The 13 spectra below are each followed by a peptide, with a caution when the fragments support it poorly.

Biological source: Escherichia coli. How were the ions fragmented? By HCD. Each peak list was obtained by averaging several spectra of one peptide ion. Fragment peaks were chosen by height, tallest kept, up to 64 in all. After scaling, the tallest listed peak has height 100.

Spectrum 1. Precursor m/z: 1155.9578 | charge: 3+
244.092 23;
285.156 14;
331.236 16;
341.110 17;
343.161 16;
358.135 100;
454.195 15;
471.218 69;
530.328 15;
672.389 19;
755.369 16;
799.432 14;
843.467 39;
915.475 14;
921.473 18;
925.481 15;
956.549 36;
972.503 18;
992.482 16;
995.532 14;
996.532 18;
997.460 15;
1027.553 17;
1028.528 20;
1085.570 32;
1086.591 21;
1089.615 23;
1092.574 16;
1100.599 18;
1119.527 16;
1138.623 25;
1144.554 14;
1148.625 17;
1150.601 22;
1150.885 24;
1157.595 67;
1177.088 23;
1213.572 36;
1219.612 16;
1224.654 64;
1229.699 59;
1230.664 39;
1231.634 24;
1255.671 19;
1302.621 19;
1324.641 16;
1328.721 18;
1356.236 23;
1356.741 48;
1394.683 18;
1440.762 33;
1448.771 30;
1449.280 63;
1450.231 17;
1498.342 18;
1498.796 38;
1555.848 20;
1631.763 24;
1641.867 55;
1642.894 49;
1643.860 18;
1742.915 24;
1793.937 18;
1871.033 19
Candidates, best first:
  DNQLVNAGDLLLTIDKTPFQIAELNAQAQLAK (probable, 90%)
PTMs: none | Formula: C153H253N41O50 | Explained intensity: 48%
Peak annotations:
331.236  y3
530.328  y5
843.467  y8
956.549  y9
1085.570  y10
1641.867  y15
1742.915  y16
1871.033  y17
1100.599  y20++
1356.236  y25++
1448.771  y27++
1498.342  y28++
358.135  b3
471.218  b4
755.369  b7
1255.671  b23++
1138.623  y11-H2O
1148.625  y21-NH3++
341.110  b3-NH3
454.195  b4-NH3
244.092  AGD internal
285.156  VNA internal
1086.591  y10 M+1
1356.741  y25++ M+1
1449.280  y27++ M+1
1642.894  y15 M+1

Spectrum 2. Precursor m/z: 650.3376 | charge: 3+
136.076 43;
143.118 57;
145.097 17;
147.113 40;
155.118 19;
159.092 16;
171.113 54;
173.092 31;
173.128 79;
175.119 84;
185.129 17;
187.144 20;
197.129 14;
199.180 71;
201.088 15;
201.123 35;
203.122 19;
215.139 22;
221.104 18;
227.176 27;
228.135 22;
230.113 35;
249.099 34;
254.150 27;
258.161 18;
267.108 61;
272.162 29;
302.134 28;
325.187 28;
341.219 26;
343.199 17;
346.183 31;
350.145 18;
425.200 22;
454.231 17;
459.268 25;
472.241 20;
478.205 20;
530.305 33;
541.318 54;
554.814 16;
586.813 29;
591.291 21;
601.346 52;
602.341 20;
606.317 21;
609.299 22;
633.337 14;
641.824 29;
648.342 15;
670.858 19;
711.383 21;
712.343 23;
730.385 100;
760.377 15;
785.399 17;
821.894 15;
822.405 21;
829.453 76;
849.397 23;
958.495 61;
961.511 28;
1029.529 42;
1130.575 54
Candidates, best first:
  EHTQLPAPLLHSTVM[Oxidation]MK (possible, 50%)
  EHTQLPAPLLHSTVMM[Oxidation]K (possible, 40%)
Too few site-determining ions to place the modification firmly.
Peak annotations (best match):
147.113  y1
712.343  y6
849.397  y7
586.813  y10++
670.858  y12++
267.108  b2
609.299  b5
648.342  y6-CH4SO
785.399  y7-CH4SO
554.814  y10-CH4SO++
249.099  b2-H2O
350.145  b3-H2O
478.205  b4-H2O
591.291  b5-H2O

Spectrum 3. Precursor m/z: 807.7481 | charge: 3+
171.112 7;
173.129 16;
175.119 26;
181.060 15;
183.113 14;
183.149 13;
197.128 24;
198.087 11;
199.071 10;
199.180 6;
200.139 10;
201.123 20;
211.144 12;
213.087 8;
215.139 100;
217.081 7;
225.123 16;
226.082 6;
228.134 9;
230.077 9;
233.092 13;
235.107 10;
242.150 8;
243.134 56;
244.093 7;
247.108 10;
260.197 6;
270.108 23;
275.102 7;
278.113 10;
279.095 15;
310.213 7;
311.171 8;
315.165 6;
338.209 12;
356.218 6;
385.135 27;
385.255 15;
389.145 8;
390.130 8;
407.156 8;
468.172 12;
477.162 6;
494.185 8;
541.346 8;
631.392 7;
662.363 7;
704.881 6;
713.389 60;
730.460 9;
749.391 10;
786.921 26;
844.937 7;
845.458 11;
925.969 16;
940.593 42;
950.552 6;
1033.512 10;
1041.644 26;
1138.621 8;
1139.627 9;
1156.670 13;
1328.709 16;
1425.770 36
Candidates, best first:
  ELLSQYDFPGDDTPIVRGSALK (confident, 99%)
PTMs: none | Formula: C108H169N27O36 | Explained intensity: 63%
Peak annotations:
260.197  y2
631.392  y6
730.460  y7
940.593  y9
1041.644  y10
1156.670  y11
1328.709  y13
1425.770  y14
713.389  y14++
786.921  y15++
925.969  y17++
1033.512  y19++
243.134  b2
356.218  b3
201.123  y4-NH3++
704.881  y14-NH3++
225.123  b2-H2O
338.209  b3-H2O
215.139  a2
183.149  PI-CO internal
199.071  DT-H2O internal
211.144  PI internal
217.081  DT internal
270.108  PGD internal
279.095  YD internal
310.213  PIV internal
385.135  PGDD internal
407.156  QYD internal
494.185  SQYD internal

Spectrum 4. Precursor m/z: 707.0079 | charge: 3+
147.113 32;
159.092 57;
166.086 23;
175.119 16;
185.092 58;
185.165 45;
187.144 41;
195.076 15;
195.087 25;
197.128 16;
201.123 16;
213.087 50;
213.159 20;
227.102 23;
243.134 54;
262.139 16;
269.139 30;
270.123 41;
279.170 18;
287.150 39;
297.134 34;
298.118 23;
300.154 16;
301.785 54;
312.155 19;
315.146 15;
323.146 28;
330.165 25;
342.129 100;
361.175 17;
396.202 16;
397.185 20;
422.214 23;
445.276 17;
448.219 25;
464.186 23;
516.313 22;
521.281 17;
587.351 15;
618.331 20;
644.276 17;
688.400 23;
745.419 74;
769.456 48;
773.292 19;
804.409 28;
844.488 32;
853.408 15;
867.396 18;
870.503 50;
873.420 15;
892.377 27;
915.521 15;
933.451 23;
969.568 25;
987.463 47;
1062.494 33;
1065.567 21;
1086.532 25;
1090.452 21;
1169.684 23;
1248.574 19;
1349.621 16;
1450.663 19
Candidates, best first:
  DPEITITTWEEWNSNRK (confident, 99%)
PTMs: none | Formula: C93H139N25O32 | Explained intensity: 26%
Peak annotations:
147.113  y1
618.331  y5
804.409  y6
933.451  y7
1062.494  y8
1248.574  y9
1349.621  y10
1450.663  y11
213.087  b2
342.129  b3
195.076  b2-H2O
185.092  a2
159.092  immonium W

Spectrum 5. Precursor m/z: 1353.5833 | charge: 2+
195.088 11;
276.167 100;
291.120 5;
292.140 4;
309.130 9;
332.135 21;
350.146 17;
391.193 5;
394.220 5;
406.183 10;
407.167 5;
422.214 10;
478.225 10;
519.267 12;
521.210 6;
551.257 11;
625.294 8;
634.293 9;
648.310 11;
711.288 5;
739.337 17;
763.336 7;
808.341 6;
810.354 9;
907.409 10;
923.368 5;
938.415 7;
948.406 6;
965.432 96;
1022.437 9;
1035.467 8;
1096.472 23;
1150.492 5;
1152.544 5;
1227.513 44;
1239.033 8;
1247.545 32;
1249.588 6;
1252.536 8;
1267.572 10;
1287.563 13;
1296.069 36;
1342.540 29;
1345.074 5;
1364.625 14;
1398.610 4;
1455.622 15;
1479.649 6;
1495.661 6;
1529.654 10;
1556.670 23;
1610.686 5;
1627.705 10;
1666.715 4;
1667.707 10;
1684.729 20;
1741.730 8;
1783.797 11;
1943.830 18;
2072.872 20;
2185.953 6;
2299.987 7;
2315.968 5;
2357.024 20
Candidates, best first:
  DPHGNIEC[Carbamidomethyl]VQTLDMMPENFSDTR (confident, 99%)
PTMs: carbamidomethylation on C8 | Formula: C111H172N32O41S3 | Explained intensity: 86%
Peak annotations:
276.167  y2
391.193  y3
478.225  y4
625.294  y5
739.337  y6
965.432  y8
1096.472  y9
1227.513  y10
1342.540  y11
1455.622  y12
1556.670  y13
1684.729  y14
1783.797  y15
1943.830  y16
2072.872  y17
2185.953  y18
2299.987  y19
2357.024  y20
1247.545  y21++
1296.069  y22++
350.146  b3
407.167  b4
521.210  b5
634.293  b6
763.336  b7
923.368  b8
1022.437  b9
1150.492  b10
1364.625  b12
1479.649  b13
1610.686  b14
1741.730  b15
2315.968  b20
948.406  y8-NH3
1666.715  y14-H2O
1667.707  y14-NH3
1239.033  y21-NH3++
1287.563  y22-NH3++
332.135  b3-H2O
1345.074  precursor-NH3++
195.088  HG internal
292.140  PHG internal
309.130  HGN internal
406.183  PHGN internal
422.214  HGNI internal
519.267  PHGNI internal
648.310  PHGNIE internal

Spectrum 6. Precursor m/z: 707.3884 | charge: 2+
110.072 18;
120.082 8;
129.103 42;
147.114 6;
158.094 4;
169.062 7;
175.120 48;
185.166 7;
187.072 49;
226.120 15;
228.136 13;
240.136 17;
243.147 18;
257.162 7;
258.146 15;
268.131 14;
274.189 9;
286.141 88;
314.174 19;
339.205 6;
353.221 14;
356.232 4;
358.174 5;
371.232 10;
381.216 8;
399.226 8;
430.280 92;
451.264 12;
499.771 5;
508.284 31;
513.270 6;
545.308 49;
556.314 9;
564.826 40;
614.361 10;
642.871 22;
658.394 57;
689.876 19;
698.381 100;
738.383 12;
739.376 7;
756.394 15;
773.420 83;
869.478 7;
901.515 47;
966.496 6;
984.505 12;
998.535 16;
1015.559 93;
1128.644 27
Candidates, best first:
  EGVINKDIN[Deamidated]GVVR (confident, 99%)
PTMs: deamidation on N9 | Formula: C60H104N18O21 | Explained intensity: 86%
Peak annotations:
175.120  y1
274.189  y2
430.280  y4
545.308  y5
658.394  y6
773.420  y7
901.515  y8
451.264  y8++
1015.559  y9
508.284  y9++
1128.644  y10
564.826  y10++
614.361  y11++
642.871  y12++
187.072  b2
286.141  b3
399.226  b4
513.270  b5
756.394  b7
869.478  b8
984.505  b9
158.094  y1-NH3
257.162  y2-NH3
356.232  y3-NH3
998.535  y9-NH3
499.771  y9-NH3++
556.314  y10-NH3++
169.062  b2-H2O
268.131  b3-H2O
381.216  b4-H2O
738.383  b7-H2O
966.496  b9-H2O
258.146  a3
371.232  a4
698.381  precursor-H2O++
228.136  IN internal
243.147  NK internal
358.174  NKD internal
739.376  b7-H2O M+1

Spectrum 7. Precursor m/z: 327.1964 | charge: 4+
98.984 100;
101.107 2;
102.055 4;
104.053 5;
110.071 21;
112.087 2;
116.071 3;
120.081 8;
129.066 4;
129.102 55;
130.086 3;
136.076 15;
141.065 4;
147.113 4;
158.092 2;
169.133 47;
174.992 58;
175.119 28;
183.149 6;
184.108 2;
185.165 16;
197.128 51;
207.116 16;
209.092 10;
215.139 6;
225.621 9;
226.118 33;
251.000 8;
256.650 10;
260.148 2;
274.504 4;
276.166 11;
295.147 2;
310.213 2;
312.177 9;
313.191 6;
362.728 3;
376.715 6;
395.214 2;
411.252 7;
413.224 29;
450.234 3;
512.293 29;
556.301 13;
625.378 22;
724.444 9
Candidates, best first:
  ELNKPVIVHTR (confident, 99%)
PTMs: none | Formula: C58H100N18O16 | Explained intensity: 31%
Peak annotations:
175.119  y1
276.166  y2
413.224  y3
207.116  y3++
512.293  y4
256.650  y4++
625.378  y5
313.191  y5++
724.444  y6
362.728  y6++
411.252  y7++
274.504  y7+++
158.092  y1-NH3
395.214  y3-H2O
102.055  a1
215.139  a2
310.213  PVI internal
101.107  immonium K
110.071  immonium H
112.087  immonium R-NH3

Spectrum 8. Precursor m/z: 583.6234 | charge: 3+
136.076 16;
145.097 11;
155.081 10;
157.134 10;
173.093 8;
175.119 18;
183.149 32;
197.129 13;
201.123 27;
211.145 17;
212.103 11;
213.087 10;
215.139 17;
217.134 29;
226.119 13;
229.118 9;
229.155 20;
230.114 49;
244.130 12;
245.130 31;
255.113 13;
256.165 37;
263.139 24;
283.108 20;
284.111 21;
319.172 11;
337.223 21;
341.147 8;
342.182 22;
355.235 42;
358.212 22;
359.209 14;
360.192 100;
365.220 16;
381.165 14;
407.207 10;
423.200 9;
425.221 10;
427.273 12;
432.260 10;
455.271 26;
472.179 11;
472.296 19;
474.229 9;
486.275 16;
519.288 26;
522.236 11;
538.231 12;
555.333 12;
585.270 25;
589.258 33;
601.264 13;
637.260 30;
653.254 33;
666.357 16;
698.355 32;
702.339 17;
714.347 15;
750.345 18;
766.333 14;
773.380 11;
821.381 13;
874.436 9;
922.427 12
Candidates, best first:
  DPQM[Oxidation]LLITAIDDTMR (probable, 85%)
  DPQMLLITAIDDTM[Oxidation]R (unlikely, 5%)
Too few site-determining ions to place the modification firmly.
PTMs: oxidation on M4 | Formula: C73H125N19O26S2 | Explained intensity: 13%
Peak annotations (best match):
175.119  y1
407.207  y3
522.236  y4
637.260  y5
750.345  y6
821.381  y7
922.427  y8
213.087  b2
341.147  b3
601.264  b5
714.347  b6

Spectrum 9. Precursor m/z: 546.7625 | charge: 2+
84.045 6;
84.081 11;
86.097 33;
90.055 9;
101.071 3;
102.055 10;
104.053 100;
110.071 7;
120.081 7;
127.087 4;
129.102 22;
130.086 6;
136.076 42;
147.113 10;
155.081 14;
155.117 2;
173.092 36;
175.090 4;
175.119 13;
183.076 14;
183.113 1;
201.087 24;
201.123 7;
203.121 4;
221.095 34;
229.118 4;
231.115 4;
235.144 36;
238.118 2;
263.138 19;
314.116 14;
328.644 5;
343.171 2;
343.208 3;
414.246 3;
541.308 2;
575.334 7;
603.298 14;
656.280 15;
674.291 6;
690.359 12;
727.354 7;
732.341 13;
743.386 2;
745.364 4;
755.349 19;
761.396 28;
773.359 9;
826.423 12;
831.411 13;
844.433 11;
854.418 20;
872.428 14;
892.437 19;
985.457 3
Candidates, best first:
  EAMADRVVMA (confident, 99%)
PTMs: none | Formula: C44H77N13O15S2 | Explained intensity: 58%
Peak annotations:
90.055  y1
221.095  y2
575.334  y5
690.359  y6
761.396  y7
892.437  y8
201.087  b2
674.291  b6
773.359  b7
872.428  b8
743.386  y7-H2O
183.076  b2-H2O
314.116  b3-H2O
656.280  b6-H2O
328.644  b6-H2O++
755.349  b7-H2O
854.418  b8-H2O
985.457  b9-H2O
102.055  a1
173.092  a2
745.364  a7
844.433  a8
203.121  VM-CO internal
231.115  VM internal
343.171  ADR internal
84.045  immonium E-H2O
104.053  immonium M

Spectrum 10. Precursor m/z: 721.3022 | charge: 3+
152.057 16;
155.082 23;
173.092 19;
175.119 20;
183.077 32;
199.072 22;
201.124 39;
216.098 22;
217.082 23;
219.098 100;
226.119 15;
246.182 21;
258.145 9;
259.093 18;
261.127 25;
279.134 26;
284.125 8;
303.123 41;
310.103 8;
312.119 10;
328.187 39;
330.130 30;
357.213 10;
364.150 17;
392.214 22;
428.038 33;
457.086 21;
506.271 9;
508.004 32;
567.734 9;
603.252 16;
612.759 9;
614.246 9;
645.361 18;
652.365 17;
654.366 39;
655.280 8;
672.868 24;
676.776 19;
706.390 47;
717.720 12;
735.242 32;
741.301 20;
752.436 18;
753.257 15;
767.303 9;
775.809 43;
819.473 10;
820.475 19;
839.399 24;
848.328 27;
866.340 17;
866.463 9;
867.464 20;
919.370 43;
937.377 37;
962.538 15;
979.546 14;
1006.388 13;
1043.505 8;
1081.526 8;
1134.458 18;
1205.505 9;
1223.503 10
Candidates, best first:
  EGRS[Phospho]QDLASQAEESFVEAE (probable, 90%)
PTMs: phosphorylation on S4 | Formula: C85H133N24O40P | Explained intensity: 36%
Peak annotations:
219.098  y2
753.257  b6
866.340  b7
937.377  b8
1223.503  b11
676.776  b12++
741.301  b13++
330.130  y3-H2O
655.280  b6-H3PO4
735.242  b6-H2O
848.328  b7-H2O
839.399  b8-H3PO4
919.370  b8-H2O
1134.458  b10-H2O
567.734  b10-H2O++
1205.505  b11-H2O
603.252  b11-H2O++
775.809  b14-H2O++
364.150  ESF internal

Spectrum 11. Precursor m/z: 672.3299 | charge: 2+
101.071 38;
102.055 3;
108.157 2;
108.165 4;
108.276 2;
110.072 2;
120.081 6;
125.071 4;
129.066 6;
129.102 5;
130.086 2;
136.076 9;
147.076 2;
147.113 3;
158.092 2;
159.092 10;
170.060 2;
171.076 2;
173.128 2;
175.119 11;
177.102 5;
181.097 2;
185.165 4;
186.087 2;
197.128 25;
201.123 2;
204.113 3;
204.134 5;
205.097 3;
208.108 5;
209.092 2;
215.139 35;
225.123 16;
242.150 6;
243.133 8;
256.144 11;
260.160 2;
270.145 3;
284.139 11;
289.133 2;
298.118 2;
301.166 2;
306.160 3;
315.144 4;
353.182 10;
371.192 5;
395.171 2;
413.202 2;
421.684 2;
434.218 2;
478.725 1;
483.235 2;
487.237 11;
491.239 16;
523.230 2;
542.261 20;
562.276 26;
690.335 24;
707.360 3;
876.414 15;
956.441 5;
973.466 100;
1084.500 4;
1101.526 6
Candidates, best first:
  EIQPWQAGQMR (confident, 99%)
PTMs: none | Formula: C58H90N18O17S | Explained intensity: 73%
Peak annotations:
175.119  y1
306.160  y2
434.218  y3
491.239  y4
562.276  y5
690.335  y6
876.414  y7
973.466  y8
487.237  y8++
1101.526  y9
243.133  b2
371.192  b3
158.092  y1-NH3
289.133  y2-NH3
956.441  y8-NH3
478.725  y8-NH3++
1084.500  y9-NH3
225.123  b2-H2O
353.182  b3-H2O
102.055  a1
215.139  a2
129.066  AG internal
186.087  GQ internal
242.150  IQ internal
256.144  PW-CO internal
284.139  PW internal
315.144  WQ internal
483.235  PWQA internal
101.071  immonium Q
159.092  immonium W

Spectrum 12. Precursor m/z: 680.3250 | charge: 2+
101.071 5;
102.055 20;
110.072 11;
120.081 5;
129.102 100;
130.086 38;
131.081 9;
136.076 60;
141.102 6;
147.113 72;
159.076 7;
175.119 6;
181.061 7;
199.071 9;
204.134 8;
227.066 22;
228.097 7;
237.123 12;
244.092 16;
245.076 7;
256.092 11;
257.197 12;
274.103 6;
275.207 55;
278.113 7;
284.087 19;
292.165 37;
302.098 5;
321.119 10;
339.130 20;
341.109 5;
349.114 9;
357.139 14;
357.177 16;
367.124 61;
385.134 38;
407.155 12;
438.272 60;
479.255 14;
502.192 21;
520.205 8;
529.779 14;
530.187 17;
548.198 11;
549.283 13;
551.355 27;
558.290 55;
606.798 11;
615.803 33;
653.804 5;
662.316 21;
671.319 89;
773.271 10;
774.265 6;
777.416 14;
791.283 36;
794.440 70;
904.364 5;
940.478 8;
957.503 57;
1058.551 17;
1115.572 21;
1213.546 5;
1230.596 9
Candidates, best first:
  EN[Deamidated]GTYNEIYKK (confident, 99%)
PTMs: deamidation on N2 | Formula: C60H90N14O22 | Explained intensity: 79%
Peak annotations:
147.113  y1
275.207  y2
438.272  y3
551.355  y4
794.440  y6
957.503  y7
479.255  y7++
1058.551  y8
529.779  y8++
1115.572  y9
558.290  y9++
1230.596  y10
615.803  y10++
245.076  b2
302.098  b3
1213.546  b10
129.102  y1-H2O
130.086  y1-NH3
257.197  y2-H2O
777.416  y6-NH3
940.478  y7-NH3
549.283  y9-H2O++
606.798  y10-H2O++
227.066  b2-H2O
284.087  b3-H2O
385.134  b4-H2O
548.198  b5-H2O
791.283  b7-H2O
904.364  b8-H2O
102.055  a1
274.103  a3
671.319  precursor-H2O++
131.081  GT-CO internal
159.076  GT internal
244.092  NE internal
278.113  YN internal
292.165  YK internal
357.177  NEI internal
407.155  YNE internal
136.076  immonium Y

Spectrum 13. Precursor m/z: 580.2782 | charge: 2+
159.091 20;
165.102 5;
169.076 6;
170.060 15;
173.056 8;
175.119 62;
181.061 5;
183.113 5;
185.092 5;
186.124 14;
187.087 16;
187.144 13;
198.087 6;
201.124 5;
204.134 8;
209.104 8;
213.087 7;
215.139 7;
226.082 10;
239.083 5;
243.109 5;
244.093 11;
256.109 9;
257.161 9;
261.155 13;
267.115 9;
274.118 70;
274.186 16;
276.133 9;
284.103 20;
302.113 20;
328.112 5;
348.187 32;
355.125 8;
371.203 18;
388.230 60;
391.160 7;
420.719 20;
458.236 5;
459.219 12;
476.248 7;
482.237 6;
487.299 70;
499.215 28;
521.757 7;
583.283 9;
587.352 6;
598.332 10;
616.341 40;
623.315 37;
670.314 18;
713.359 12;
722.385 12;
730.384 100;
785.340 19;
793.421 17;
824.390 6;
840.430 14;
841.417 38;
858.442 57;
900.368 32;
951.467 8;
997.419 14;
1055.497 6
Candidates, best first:
  DWQNEVNVR (confident, 99%)
PTMs: none | Formula: C49H74N16O17 | Explained intensity: 59%
Peak annotations:
175.119  y1
274.186  y2
388.230  y3
487.299  y4
616.341  y5
730.384  y6
858.442  y7
302.113  b2
257.161  y2-NH3
371.203  y3-NH3
598.332  y5-H2O
713.359  y6-NH3
840.430  y7-H2O
841.417  y7-NH3
420.719  y7-H2O++
284.103  b2-H2O
274.118  a2
226.082  NE-H2O internal
243.109  QN internal
244.093  NE internal
159.091  immonium W